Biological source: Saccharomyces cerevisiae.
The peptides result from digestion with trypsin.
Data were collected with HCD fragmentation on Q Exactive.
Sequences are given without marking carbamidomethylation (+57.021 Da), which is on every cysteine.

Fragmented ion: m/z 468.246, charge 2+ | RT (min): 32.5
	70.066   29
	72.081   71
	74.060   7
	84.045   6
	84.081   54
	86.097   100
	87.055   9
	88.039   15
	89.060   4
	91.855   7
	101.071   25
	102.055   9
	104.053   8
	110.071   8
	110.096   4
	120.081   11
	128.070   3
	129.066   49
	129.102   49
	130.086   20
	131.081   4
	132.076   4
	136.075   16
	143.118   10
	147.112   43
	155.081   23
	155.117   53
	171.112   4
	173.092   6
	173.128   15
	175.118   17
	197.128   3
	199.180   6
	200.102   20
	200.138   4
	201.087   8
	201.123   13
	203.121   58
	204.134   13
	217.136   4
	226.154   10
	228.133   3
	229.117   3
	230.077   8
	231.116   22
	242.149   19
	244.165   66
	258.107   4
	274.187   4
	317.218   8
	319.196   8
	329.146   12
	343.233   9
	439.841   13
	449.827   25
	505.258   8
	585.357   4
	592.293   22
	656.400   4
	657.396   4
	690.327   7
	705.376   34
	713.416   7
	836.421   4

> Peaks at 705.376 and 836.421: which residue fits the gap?
The gap comes to 131.045. The residue that fits is methionine (M), residue mass 131.040.

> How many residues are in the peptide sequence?
Its length is 9 residues.

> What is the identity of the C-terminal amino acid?
K, that is, lysine.

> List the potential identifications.
* VMLSGETAK 99%

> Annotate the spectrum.
72.081 → imm. V
74.060 → imm. T
84.045 → imm. E-H2O
84.081 → imm. K-NH3
86.097 → imm. L/I
102.055 → imm. E
104.053 → imm. M
129.102 → y1-H2O+
130.086 → y1-NH3+
147.112 → y1+
200.138 → y2-H2O+
201.123 → y2-NH3+
203.121 → a2+
231.116 → b2+
319.196 → y3+
505.258 → y5+
592.293 → y6+
705.376 → y7+
836.421 → y8+

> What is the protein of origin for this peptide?
Pyruvate kinase 1 (CDC19, P00549), residues 329 to 337 (other genes whose proteins hold it: 1).

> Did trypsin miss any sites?
Zero.